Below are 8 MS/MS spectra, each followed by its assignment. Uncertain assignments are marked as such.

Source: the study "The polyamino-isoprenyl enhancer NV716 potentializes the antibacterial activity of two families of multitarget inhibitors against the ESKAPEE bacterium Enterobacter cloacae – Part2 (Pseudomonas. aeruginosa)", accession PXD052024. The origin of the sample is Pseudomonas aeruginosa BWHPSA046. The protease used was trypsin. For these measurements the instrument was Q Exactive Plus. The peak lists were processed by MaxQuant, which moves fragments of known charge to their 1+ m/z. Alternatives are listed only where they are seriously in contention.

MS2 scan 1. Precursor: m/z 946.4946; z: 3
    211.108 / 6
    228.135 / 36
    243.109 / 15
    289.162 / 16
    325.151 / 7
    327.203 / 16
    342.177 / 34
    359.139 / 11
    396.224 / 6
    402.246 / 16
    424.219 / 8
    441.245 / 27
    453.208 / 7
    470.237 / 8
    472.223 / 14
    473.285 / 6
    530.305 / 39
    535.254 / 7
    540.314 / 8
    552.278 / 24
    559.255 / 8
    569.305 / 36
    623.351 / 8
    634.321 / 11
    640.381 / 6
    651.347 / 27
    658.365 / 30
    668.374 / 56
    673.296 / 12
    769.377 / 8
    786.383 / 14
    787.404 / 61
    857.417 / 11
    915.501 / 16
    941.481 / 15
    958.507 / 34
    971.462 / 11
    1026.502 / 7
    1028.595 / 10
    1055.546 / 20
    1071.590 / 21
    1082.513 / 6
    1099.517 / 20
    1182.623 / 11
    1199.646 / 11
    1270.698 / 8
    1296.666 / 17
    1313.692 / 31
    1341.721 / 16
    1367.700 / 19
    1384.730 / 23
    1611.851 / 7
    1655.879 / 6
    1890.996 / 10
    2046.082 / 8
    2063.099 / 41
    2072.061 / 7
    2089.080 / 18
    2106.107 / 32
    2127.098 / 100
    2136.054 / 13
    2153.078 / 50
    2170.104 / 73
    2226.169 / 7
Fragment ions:
b2-NH3	211.11
b2	228.14
NQ internal	243.11
y2	289.16
b3	327.20
QVN internal	342.18
PGGM[Oxidation] internal	359.14
y3	402.25
b4-NH3	424.22
b4	441.25
QVNQ internal	470.24
PGGM[Oxidation]I internal	472.22
y4	473.29
y5	530.31
b5-NH3	552.28
PGGM[Oxidation]IS internal	559.26
b5	569.31
a6	640.38
b6-NH3	651.35
y6	658.37
b6	668.37
y7	787.40
y8-NH3	941.48
y8	958.51
b10	1026.50
y9	1071.59
y10-NH3	1182.62
y10	1199.65
y11-NH3	1296.67
y11	1313.69
y12-NH3	1367.70
y12	1384.73
y14	1611.85
y20-CH4SO	2106.11
y20-NH3	2153.08
y20	2170.10
Top hit: VQVNQVPGGM[Oxidation]ISNLANQLK[Carbamyl]EQGALNR, very likely
Error: +0.2 ppm
Cleavages seen: 18 of 25
Residues the ladder does not order: V1-Q2, P7-M10, I11-S12, N13-L14, N25-R26

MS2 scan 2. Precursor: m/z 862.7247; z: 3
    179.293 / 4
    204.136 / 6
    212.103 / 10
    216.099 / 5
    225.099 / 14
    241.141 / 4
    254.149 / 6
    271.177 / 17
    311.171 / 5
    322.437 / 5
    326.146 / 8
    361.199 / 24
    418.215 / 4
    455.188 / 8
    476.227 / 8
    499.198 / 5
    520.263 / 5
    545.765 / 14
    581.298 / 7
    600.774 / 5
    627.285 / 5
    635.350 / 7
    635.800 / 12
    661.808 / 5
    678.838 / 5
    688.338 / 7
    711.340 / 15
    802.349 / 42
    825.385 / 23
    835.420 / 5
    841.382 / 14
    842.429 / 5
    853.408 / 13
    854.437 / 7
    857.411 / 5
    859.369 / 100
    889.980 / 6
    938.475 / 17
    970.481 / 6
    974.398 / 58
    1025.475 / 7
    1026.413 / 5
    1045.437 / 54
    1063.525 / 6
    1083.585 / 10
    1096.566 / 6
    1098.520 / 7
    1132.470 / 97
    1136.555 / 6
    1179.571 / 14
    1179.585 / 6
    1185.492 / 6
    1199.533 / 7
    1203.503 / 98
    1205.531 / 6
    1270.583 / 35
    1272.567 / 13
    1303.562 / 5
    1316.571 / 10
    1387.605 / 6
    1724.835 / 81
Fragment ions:
PN internal	212.10
b2	225.10
b3	326.15
y2	361.20
AD[Carbamidomethyl]PN internal	455.19
y3	476.23
b11^2	520.26
b13-NH3^2	627.29
b13^2	635.80
b7	711.34
y6	802.35
b9	825.39
b10	938.48
y7	974.40
y8	1045.44
y9	1132.47
y10-H2O	1185.49
b12	1199.53
y10	1203.50
b13	1270.58
y11	1316.57
y12	1387.61
Top hit: SHTVSAQGGITC[Carbamidomethyl]AIASAD[Carbamidomethyl]PNDDWR, long shot / SHTVSAQGGITC[Carbamidomethyl]AIASADPND[Carbamidomethyl]DWR, long shot
Too few site-determining ions to place the modification firmly.

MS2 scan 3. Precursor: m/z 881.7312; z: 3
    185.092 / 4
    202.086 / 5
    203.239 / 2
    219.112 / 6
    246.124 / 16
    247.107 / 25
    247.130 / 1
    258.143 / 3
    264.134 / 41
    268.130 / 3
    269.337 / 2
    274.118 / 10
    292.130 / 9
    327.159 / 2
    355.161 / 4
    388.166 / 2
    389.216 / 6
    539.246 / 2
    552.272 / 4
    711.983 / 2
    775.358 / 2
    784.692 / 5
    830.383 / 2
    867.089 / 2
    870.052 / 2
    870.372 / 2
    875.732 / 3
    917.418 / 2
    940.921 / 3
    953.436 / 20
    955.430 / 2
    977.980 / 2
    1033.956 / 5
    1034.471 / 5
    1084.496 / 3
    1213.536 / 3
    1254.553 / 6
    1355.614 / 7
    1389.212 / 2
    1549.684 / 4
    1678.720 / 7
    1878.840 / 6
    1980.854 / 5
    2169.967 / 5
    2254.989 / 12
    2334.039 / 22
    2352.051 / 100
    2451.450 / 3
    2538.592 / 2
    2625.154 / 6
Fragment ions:
PS internal	185.09
y2-NH3	258.14
a2	264.13
y4-NH3^2	268.13
b2-H2O	274.12
b2	292.13
y3	389.22
y4	552.27
y14^2	775.36
y22^3	784.69
p-H2O^3	875.73
y8	953.44
y19^2	1033.96
y9-H2O	1034.47
y20^2	1084.50
y11	1254.55
y12	1355.61
y14	1549.68
y15	1678.72
y17	1878.84
b21	2254.99
y22-H2O	2334.04
y22	2352.05
Top hit: QYPSTSTTVEGHTDSVGTD[Carbamidomethyl]AYNQK, long shot

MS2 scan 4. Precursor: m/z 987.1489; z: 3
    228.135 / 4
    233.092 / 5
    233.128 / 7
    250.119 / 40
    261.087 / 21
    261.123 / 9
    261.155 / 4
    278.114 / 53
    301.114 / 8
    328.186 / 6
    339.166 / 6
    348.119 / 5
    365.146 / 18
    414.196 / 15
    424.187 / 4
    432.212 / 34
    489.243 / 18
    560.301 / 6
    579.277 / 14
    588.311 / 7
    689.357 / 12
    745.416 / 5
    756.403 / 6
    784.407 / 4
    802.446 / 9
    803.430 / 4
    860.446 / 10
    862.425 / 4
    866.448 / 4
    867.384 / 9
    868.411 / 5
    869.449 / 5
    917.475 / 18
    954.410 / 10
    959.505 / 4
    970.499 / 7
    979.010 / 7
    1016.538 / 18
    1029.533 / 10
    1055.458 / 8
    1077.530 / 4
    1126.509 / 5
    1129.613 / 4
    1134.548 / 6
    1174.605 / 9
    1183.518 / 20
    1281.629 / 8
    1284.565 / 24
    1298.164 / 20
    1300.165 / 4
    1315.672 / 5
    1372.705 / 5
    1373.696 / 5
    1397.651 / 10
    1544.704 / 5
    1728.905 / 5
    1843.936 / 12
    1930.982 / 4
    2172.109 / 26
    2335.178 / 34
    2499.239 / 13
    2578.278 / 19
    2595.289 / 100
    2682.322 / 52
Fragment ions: none made
Top hit: not identified

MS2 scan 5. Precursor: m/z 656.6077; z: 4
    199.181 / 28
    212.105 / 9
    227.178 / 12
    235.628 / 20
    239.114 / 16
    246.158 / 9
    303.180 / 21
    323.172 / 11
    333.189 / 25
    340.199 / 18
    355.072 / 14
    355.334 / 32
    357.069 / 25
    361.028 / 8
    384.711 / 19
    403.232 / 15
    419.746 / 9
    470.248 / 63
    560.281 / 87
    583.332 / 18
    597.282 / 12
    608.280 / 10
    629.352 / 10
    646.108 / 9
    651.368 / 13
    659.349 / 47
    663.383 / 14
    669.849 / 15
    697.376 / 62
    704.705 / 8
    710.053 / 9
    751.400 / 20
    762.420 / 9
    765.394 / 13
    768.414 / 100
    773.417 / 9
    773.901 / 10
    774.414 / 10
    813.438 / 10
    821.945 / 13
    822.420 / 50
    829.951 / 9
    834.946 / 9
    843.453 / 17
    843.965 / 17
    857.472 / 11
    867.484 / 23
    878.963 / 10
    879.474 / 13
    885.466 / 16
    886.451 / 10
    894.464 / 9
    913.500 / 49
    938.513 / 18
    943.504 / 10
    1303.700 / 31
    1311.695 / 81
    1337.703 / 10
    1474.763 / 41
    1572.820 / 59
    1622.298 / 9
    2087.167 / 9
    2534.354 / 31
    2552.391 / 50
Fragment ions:
b2	212.11
y4^2	235.63
b3-NH3	323.17
y3	333.19
b3	340.20
y7^2	384.71
y4	470.25
y5	583.33
y6	697.38
y20^3	710.05
y7	768.41
y16^2	829.95
b16-NH3^2	834.95
b16^2	843.45
y8	867.48
b17^2	878.96
y17-NH3^2	885.47
y9	938.51
y18^2	943.50
y13	1337.70
y14	1474.76
b15	1572.82
Top hit: [Carbamyl]-APKGVELVQLAHGNDLAVANIHASR, toss-up / APK[Carbamyl]GVELVQLAHGNDLAVANIHASR, toss-up
Too few site-determining ions to place the modification firmly.
From protein: Large ribosomal subunit protein bL25 (rplY, Q9HVC4)
Protein's organism: Pseudomonas aeruginosa

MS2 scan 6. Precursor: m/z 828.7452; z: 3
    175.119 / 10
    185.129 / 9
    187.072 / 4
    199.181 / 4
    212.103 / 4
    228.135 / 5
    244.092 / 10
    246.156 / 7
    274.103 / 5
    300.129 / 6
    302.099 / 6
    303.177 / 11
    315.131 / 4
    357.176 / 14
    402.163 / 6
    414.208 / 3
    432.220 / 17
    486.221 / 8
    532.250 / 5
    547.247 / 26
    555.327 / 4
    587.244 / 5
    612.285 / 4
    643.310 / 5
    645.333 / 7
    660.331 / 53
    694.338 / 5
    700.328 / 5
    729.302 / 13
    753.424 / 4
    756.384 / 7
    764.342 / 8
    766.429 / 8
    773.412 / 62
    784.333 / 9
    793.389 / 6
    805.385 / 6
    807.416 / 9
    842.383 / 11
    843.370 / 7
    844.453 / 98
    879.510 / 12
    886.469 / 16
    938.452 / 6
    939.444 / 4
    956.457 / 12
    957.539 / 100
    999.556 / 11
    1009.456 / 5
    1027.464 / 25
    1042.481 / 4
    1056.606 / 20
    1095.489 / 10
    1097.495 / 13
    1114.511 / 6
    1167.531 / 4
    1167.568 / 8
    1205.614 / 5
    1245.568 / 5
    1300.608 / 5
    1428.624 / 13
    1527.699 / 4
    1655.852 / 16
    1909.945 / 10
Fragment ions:
y1	175.12
b2	185.13
AD internal	187.07
LN internal	228.14
DQ internal	244.09
SAD internal	274.10
D[Carbamidomethyl]E internal	302.10
y2	303.18
ADQ internal	315.13
b3	357.18
SADQ internal	402.16
y3-H2O	414.21
y3	432.22
b4	486.22
y4	547.25
y5-NH3	643.31
y5	660.33
b6	729.30
y6-NH3	756.38
y6	773.41
b7	842.38
y7	844.45
y8	957.54
b9-H2O	1009.46
b9	1027.46
y9	1056.61
b10	1114.51
b11-H2O	1167.53
b13	1428.62
b14	1527.70
Top hit: AID[Carbamidomethyl]EDQLNASADQVIALIDEQR, toss-up / [Carbamidomethyl]-AIDEDQLNASADQVIALIDEQR, long shot / [Carbamidomethyl]-AIDEDQLNASADQVIALLDEQR, long shot

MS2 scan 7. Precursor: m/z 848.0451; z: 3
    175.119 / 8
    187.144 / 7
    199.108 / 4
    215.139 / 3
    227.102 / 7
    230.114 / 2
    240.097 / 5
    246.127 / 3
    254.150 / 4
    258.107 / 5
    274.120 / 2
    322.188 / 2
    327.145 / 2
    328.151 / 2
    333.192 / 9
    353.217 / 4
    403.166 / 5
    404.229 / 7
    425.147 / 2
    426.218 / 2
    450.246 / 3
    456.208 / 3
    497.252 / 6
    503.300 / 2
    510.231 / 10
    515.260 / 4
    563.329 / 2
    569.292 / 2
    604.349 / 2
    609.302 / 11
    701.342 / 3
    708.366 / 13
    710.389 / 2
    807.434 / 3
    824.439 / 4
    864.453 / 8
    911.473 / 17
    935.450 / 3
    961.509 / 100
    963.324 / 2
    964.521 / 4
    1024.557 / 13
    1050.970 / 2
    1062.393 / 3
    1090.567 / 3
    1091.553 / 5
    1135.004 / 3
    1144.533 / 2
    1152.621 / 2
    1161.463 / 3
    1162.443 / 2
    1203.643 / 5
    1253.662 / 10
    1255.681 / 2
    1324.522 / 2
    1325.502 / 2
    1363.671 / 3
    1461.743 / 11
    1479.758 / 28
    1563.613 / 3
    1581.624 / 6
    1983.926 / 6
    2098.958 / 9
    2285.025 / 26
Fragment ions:
y1	175.12
EP-CO internal	199.11
EP internal	227.10
a2	230.11
b2-H2O	240.10
C[Carbamidomethyl]L-CO internal	246.13
PGV internal	254.15
b2	258.11
C[Carbamidomethyl]L internal	274.12
PGVV internal	353.22
C[Carbamidomethyl]LE internal	403.17
y7^2	404.23
y4	510.23
y5	609.30
y6	708.37
y7	807.43
y8	864.45
y9	961.51
b8-H2O	963.32
b9-H2O	1062.39
y10	1090.57
b10-H2O	1161.46
b10-NH3	1162.44
y11	1203.64
y12	1363.67
b13-H2O	1563.61
b13	1581.62
y18	1983.93
y19	2098.96
y20	2285.03
Top hit: EQWDDGNNVVC[Carbamidomethyl]LEPGVVVGYDR with a sodium ion in place of a proton (+21.982 Da); the site is not settled, very likely
From protein: Arginine deiminase (arcA, P13981)
Protein's organism: Pseudomonas aeruginosa

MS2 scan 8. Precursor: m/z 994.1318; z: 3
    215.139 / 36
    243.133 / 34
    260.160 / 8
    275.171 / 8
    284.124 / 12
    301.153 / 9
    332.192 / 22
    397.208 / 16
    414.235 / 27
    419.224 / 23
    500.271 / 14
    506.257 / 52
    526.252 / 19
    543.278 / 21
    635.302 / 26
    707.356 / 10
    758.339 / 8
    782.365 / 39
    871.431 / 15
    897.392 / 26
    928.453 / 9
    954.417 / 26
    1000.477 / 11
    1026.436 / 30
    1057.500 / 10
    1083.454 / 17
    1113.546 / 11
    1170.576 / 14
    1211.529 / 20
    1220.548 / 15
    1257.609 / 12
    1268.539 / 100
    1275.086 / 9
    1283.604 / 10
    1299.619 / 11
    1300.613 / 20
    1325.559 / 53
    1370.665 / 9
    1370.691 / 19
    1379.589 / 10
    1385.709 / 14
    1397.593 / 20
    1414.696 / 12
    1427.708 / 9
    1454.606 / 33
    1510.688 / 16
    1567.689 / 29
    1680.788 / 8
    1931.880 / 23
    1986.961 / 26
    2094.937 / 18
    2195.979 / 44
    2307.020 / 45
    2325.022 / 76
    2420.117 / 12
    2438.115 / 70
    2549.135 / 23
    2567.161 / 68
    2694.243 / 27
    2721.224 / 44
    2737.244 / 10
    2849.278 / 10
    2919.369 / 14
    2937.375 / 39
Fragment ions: none made
Top hit: unidentified